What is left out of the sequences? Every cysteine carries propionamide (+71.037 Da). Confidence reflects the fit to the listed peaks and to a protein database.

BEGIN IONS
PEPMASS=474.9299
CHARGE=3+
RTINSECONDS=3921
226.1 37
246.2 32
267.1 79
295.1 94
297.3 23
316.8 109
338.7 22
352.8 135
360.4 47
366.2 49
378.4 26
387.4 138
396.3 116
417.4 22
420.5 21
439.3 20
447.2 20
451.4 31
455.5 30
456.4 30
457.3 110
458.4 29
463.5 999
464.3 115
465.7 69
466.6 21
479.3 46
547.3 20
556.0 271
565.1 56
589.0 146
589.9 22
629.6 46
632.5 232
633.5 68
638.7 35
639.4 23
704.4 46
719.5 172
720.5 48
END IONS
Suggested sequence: FFALPQSPQLFK (0.99)
Calculated mass: 1421.7707 Da | Mass error: -2.0 ppm | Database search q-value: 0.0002
Identified fragments: {"y10-H2O++": 556.0, "y5": 632.5, "y6": 719.5, "b7-H2O++": 387.4, "b6++": 352.8, "b7++": 396.3, "y5++": 316.8, "b2": 295.1, "a2": 267.1, "y5 isotope": 633.5, "b3": 366.2, "y6 isotope": 720.5, "y6++": 360.4, "b4": 479.3, "b6": 704.4}

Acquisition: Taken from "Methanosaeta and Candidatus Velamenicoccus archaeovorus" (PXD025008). Recorded for this sample: run type: fraction series; organism: Methanosaeta and Candidatus Velamenicoccus archaeovorus (enrichment culture); material: cells; medium: methanogenic medium with limonene as carbon source; extract: 10 000 S pellet (10kS cells); fraction: gel slice 04. The protease used was trypsin. Spectra from LTQ Orbitrap Velos, fragmentation method CID. Fragment tolerance: 0.5 m/z.